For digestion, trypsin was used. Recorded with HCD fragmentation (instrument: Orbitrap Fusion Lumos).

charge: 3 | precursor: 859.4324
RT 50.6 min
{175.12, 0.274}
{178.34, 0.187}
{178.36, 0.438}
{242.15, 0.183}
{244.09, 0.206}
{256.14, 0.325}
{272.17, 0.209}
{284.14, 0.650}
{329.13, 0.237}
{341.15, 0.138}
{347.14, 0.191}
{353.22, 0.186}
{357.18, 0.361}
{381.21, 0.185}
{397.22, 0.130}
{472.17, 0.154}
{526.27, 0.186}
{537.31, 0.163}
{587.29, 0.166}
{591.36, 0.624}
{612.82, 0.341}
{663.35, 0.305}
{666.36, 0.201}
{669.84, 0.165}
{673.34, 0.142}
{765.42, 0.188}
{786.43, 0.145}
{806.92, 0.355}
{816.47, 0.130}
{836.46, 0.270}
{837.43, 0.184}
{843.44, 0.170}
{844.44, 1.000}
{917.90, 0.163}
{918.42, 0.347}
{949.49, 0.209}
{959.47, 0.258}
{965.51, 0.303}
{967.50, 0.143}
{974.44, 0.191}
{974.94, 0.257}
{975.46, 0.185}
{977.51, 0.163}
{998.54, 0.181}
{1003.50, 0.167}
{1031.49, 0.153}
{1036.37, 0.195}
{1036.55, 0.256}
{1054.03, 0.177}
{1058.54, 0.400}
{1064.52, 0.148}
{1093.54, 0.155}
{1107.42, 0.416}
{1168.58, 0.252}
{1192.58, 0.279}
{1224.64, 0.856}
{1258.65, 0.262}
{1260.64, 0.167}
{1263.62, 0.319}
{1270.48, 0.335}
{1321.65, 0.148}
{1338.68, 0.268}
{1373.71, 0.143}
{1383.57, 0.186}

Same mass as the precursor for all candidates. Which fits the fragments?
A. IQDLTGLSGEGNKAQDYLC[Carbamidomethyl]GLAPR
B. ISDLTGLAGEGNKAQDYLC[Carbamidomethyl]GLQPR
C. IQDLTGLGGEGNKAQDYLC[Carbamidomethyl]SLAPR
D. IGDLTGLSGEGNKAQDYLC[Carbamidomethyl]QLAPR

It's A: IQDLTGLSGEGNKAQDYLC[Carbamidomethyl]GLAPR.

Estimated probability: 0.99
Peak labels: 175.12: y1, 242.15: b2, 272.17: y2, 357.18: b3, 673.34: y6, 786.43: y7, 949.49: y8, 1003.50: y19++, 1054.03: y20++, 1064.52: y9, 1192.58: y10, 1263.62: y11, 1373.71: y12-H2O